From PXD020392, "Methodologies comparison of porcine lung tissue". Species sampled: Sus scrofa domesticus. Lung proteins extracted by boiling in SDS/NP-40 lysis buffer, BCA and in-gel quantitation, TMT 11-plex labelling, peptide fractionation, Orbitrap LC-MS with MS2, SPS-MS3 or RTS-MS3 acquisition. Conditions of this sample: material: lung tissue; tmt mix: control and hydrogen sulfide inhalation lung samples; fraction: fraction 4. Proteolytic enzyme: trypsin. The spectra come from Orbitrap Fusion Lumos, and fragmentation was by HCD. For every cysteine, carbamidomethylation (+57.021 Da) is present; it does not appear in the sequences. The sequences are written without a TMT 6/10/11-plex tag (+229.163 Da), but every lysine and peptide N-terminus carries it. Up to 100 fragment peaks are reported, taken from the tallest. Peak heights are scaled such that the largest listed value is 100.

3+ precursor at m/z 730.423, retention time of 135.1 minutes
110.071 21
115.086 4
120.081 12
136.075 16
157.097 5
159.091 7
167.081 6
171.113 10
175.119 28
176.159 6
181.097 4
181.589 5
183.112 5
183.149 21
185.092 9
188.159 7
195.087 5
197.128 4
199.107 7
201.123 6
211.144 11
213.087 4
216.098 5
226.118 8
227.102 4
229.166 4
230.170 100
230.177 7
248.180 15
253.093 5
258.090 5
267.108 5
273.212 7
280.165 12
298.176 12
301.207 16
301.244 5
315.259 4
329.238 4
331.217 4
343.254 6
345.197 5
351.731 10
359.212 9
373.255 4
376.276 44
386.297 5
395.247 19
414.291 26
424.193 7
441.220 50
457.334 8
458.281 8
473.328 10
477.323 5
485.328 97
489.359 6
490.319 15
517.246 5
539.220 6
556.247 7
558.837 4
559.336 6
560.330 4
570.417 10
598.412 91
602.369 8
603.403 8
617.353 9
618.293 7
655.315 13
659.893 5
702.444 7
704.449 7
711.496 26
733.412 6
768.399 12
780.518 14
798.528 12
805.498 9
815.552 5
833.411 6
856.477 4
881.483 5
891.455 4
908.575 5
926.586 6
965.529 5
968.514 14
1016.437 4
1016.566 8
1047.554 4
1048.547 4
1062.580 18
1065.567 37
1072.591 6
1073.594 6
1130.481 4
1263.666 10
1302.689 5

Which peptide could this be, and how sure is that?
ALAILSQPTPSLIVDHER (very high, 99%)

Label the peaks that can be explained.
imm H = 110.071; int PS-CO = 157.097; int PS-H2O = 167.081; int PT-CO = 171.113; y1 = 175.119; int PT-H2O = 181.097; int LS-H2O = 183.112; int PS = 185.092; int PT = 199.107; int LS = 201.123; int SQ = 216.098; int QP = 226.118; intact tag = 230.170; int DH = 253.093; int HE = 267.108; a1 = 273.212; int PSL-H2O = 280.165; int PSL = 298.176; b1 = 301.207; a2 = 386.297; b2 = 414.291; y3-NH3 = 424.193; y3 = 441.220; a3 = 457.334; b3 = 485.328; y4-NH3 = 539.220; y4 = 556.247; a4 = 570.417; b4 = 598.412; y5 = 655.315; b5 = 711.496; y6 = 768.399; b6-H2O = 780.518; b6 = 798.528; y7 = 881.483; b7-H2O = 908.575; b7 = 926.586; y8 = 968.514; y9-H2O = 1047.554; y9-NH3 = 1048.547; y9 = 1065.567; y11 = 1263.666

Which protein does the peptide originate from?
ATPase family AAA domain-containing protein 2 (ATAD2, A0A8D1HUR2), residues 1308 to 1325; number of other genes with the same peptide: 11.